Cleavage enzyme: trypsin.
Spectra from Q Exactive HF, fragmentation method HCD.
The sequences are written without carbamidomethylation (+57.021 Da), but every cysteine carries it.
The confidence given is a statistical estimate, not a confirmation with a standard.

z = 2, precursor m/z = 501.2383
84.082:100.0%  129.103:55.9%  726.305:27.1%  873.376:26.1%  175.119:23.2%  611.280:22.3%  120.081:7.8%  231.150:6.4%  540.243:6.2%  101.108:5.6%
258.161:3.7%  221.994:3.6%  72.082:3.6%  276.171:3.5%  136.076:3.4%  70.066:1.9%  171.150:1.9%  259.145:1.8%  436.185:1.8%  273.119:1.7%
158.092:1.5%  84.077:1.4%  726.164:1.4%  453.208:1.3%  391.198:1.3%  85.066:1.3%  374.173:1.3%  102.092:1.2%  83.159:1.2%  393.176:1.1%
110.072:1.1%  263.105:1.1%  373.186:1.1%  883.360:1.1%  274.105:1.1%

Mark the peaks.
y1+ +R: 175.12
y3+ +YD: 453.21
y4+ +S: 540.24
y5+ +A: 611.28
y6+ +D: 726.31
y7+ +F: 873.38
b2+ +KF: 276.17
b3+ +D: 391.20
y1-NH3+: 158.09
y2-NH3+: 273.12
y3-NH3+: 436.19
b2-H2O+: 258.16
b2-NH3+: 259.15
b3-H2O+: 373.19
b3-NH3+: 374.17
a1+: 101.11
int FD: 263.11
int DAS: 274.11
imm(K-NH3): 84.08
imm(F): 120.08
imm(Y): 136.08

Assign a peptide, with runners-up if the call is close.
KFDASYDR
Match confidence: secure

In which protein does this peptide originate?
peptidylprolyl isomerase (SMACR_04446, A0A8S8ZUN0), residues 98 to 105.

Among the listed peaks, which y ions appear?
y1, y3, y4, y5, y6 and y7.

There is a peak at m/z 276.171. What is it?
m/z 276.171: b2+, the first 2 residues (KF), charge 1+.